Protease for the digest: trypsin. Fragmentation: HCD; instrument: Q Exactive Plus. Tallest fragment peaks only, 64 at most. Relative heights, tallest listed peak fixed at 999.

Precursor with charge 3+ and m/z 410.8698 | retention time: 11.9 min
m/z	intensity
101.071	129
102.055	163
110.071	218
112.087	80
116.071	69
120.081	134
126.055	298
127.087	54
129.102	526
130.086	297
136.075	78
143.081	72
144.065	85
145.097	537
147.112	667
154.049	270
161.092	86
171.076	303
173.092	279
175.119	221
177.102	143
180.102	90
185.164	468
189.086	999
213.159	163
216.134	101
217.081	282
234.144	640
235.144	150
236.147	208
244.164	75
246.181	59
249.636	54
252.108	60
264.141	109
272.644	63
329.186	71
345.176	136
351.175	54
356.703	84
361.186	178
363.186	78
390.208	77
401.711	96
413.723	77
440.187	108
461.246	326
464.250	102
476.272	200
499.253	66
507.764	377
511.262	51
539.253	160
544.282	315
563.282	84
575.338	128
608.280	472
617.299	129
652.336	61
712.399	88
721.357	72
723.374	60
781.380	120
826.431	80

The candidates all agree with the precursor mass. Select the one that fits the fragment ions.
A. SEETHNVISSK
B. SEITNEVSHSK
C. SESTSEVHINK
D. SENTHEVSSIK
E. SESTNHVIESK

E: SESTNHVIESK. b and y ions that find a matching peak: 5 for A, 4 for B, 6 for C, 3 for D and 12 for E.

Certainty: high
Peaks accounted for: 147.112 -> y1; 234.144 -> y2; 363.186 -> y3; 476.272 -> y4; 575.338 -> y5; 712.399 -> y6; 356.703 -> y6^2; 826.431 -> y7; 413.723 -> y7^2; 464.250 -> y8^2; 507.764 -> y9^2; 217.081 -> b2; 129.102 -> y1-H2O; 130.086 -> y1-NH3; 216.134 -> y2-H2O; 345.176 -> y3-H2O; 173.092 -> y3-H2O^2; 499.253 -> y9-NH3^2; 563.282 -> y10-H2O^2; 189.086 -> a2; 185.164 -> VI-CO internal; 213.159 -> VI internal; 252.108 -> NH internal; 351.175 -> NHV internal; 440.187 -> STNH internal; 102.055 -> imm(E); 110.071 -> imm(H)